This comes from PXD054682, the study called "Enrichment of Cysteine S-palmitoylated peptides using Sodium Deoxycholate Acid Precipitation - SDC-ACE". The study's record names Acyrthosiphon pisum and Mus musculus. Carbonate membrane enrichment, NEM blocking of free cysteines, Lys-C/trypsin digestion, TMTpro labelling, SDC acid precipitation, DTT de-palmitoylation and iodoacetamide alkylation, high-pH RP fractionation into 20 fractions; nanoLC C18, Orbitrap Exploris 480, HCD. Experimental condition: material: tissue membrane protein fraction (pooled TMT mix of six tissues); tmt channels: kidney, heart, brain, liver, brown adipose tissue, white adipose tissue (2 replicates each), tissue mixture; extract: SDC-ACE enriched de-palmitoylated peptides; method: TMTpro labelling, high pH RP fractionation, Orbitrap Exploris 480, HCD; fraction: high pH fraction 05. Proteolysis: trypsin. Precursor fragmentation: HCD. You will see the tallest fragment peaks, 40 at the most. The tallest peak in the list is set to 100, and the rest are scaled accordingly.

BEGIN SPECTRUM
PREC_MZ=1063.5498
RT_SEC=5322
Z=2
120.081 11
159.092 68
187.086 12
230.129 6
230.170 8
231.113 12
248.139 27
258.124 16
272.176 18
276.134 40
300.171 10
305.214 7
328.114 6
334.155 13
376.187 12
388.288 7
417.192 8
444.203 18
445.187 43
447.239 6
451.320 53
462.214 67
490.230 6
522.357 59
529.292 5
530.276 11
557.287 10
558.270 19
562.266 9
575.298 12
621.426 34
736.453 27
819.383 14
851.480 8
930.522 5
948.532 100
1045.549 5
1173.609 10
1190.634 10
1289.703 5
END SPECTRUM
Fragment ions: y(1) +K(tmtpro) (451.320) | y(2) +A (522.357) | y(3) +V (621.426) | y(4) +D (736.453) | y(5) +D (851.480) | y(6) +P (948.532) | y(8) +QN (1190.634) | y(9) +V (1289.703) | b(2) +QF (276.134) | b(3) +W (462.214) | b(4) +I (575.298) | y(6)-H2O (930.522) | y(7)-NH3 (1045.549) | y(8)-NH3 (1173.609) | b(2)-H2O (258.124) | b(3)-H2O (444.203) | b(3)-NH3 (445.187) | b(4)-H2O (557.287) | b(4)-NH3 (558.270) | b(6)-H2O (819.383) | a(2) (248.139) | internal WI-CO (272.176) | internal WI (300.171) | internal PDD (328.114) | internal FW (334.155) | internal IFD (376.187) | internal FWI (447.239) | internal FDVQ (490.230) | internal WIFD (562.266) | F immonium (120.081) | W immonium (159.092) | intact tag (305.214)
Likeliest peptide: QFWIFDVQNPDDVAK(tmtpro) (very high)
Modified residues: a TMTpro tag on K15 | Elemental formula: C93[13C]7H145N21[15N]2O28 | Precursor error: +2.1 ppm | Matched intensity: 91% | Residues whose order the peaks leave open: Q1-F2, F5-D6, Q8-N9